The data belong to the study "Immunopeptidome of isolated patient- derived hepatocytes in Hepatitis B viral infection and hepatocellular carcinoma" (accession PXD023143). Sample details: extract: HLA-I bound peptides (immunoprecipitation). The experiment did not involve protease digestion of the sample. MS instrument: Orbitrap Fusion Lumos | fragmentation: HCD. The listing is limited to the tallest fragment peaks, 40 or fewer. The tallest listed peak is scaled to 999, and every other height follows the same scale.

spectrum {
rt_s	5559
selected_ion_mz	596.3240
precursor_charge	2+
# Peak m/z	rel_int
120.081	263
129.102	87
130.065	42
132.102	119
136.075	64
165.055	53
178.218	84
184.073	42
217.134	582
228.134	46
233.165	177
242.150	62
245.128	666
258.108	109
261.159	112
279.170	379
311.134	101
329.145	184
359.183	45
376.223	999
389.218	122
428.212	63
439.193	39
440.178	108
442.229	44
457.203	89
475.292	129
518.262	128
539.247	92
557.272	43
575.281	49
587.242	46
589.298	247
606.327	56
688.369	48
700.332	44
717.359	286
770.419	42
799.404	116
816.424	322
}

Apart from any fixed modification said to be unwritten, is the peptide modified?
Negative.

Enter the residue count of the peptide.
Peptide length = 10 residues.

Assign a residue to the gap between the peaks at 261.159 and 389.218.
Observed difference: 128.059. Matching residue: glutamine (Q). Residue mass: 128.059.

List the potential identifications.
{"FLQEAQVPFL": "secure, 99%"}

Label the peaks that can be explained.
immonium F 120.081, y1 132.102, internal PF-CO 217.134, internal QV 228.134, a2 233.165, internal LQ 242.150, internal PF 245.128, internal QE 258.108, b2 261.159, y2 279.170, internal QEA-H2O 311.134, internal QEA 329.145, y3 376.223, b3 389.218, internal EAQV 428.212, internal LQEA 442.229, internal QEAQ 457.203, y4 475.292, b4 518.262, b5 589.298, b6-NH3 700.332, b6 717.359, b7-NH3 799.404, b7 816.424

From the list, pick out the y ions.
y1, y2, y3 and y4.